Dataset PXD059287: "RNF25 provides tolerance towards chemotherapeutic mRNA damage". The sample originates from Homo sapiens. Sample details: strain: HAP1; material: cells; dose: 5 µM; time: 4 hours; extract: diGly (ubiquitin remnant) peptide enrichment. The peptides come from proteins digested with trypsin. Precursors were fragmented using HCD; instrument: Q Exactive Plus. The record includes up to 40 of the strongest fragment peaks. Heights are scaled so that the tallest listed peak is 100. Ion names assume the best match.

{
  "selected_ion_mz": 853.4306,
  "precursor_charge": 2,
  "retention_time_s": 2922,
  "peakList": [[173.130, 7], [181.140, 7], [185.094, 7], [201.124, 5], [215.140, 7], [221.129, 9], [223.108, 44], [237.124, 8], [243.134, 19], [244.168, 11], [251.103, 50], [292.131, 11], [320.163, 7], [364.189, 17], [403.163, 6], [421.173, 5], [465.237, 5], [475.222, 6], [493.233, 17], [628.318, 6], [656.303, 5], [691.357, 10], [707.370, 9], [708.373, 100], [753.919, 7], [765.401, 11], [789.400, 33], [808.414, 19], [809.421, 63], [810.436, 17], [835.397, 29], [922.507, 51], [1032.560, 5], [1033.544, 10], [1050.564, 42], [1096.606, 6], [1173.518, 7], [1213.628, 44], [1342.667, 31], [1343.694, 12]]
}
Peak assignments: 708.37: y6, 809.42: y7, 922.51: y8, 251.10: b2, 1213.63: y10, 223.11: a2, 1050.56: y9, 1342.67: y11, 243.13: int IE, 364.19: b3, 493.23: b4, 292.13: int YQ, 1033.54: y9-NH3, 181.14: y1, 215.14: int LT, 403.16: int EYQ-H2O, 475.22: b4-H2O, 1032.56: y9-H2O, 421.17: int EYQ, 465.24: a4
Leading candidate: SYIEYQLTPTNTNR(+6) [almost certain]
Elemental formula: C68[13C]6H114N20O26
Calculated monoisotopic mass: 1704.8414 Da
Explained intensity: 70%
Cleavages seen: 8 of 13
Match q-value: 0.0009
Taxon: Homo sapiens
Observed mass: 1704.847 Da
Residues whose order the peaks leave open: S1-Y2, P9-N13